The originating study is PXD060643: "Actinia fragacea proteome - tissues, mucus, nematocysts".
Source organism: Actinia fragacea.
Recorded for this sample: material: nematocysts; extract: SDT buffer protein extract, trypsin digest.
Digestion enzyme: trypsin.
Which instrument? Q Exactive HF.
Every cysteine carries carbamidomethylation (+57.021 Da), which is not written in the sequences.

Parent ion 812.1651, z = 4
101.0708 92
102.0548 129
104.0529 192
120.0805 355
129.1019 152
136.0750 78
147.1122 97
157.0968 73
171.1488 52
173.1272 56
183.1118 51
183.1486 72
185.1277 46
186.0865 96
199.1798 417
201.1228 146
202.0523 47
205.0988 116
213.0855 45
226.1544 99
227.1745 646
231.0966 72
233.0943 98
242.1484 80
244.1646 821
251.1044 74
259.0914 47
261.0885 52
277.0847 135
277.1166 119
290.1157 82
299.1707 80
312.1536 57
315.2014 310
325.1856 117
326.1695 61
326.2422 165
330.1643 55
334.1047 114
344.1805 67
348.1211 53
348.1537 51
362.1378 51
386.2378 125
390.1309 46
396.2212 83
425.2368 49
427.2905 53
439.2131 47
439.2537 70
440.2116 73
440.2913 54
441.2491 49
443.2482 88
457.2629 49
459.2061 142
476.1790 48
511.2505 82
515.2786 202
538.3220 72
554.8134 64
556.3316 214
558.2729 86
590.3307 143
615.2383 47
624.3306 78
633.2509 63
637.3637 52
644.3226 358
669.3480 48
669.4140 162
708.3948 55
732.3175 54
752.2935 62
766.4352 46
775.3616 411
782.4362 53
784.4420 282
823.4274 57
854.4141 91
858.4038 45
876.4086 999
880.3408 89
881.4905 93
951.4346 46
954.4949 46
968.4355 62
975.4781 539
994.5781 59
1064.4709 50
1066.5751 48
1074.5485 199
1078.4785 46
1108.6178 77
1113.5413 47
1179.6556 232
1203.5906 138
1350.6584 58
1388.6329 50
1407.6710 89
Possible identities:
  ILVTEIDPINALQAAM[Oxidation]EGFEVVTMEEAAPK (prob. 99%)
Mods: oxidation on M16
Chemical formula: C143H233N33O48S2
Precursor mass error: +2.0 ppm
Share of listed intensity explained: 83%
Bond coverage: 23 of 29
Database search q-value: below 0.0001
Fragment matches:
- 147.1122: y1 +K
- 244.1646: y2 +P
- 315.2014: y3 +A
- 386.2378: y4 +A
- 515.2786: y5 +E
- 644.3226: y6 +E
- 775.3616: y7 +M
- 876.4086: y8 +T
- 975.4781: y9 +V
- 1074.5485: y10 +V
- 1203.5906: y11 +E
- 1350.6584: y12 +F
- 1407.6710: y13 +G
- 227.1745: b2 +IL
- 326.2422: b3 +V
- 427.2905: b4 +T
- 556.3316: b5 +E
- 669.4140: b6 +I
- 784.4420: b7 +D
- 881.4905: b8 +P
- 994.5781: b9 +I
- 1108.6178: b10 +N
- 1179.6556: b11 +A
- 129.1019: y1-H2O
- 226.1544: y2-H2O
- 858.4038: y8-H2O
- 968.4355: y18-H2O(2+)
- 538.3220: b5-H2O
- 766.4352: b7-H2O
- 199.1798: a2
- 173.1272: int. VT-CO
- 183.1118: int. VT-H2O
- 185.1277: int. AL
- 186.0865: int. NA
- 201.1228: int. VT
- 205.0988: int. TM-CO
- 213.0855: int. DP
- 231.0966: int. TE
- 233.0943: int. TM
- 242.1484: int. LQ
- 259.0914: int. EE
- 261.0885: int. ME
- 277.0847: int. M[Oxidation]E
- 277.1166: int. FE
- 290.1157: int. AAM[Oxidation]
- 299.1707: int. INA
- 312.1536: int. VTE-H2O
- 325.1856: int. PIN
- 326.1695: int. IDP
- 330.1643: int. VTE
- 334.1047: int. M[Oxidation]EG
- 344.1805: int. TEI
- 348.1211: int. AM[Oxidation]E
- 362.1378: int. TME
- 390.1309: int. MEE
- 396.2212: int. PINA
- 439.2537: int. IDPI
- 440.2116: int. DPIN
- 443.2482: int. LVTE
- 459.2061: int. TEID
- 637.3637: int. PINALQ
- 101.0708: imm Q
- 102.0548: imm E
- 104.0529: imm M
- 120.0805: imm F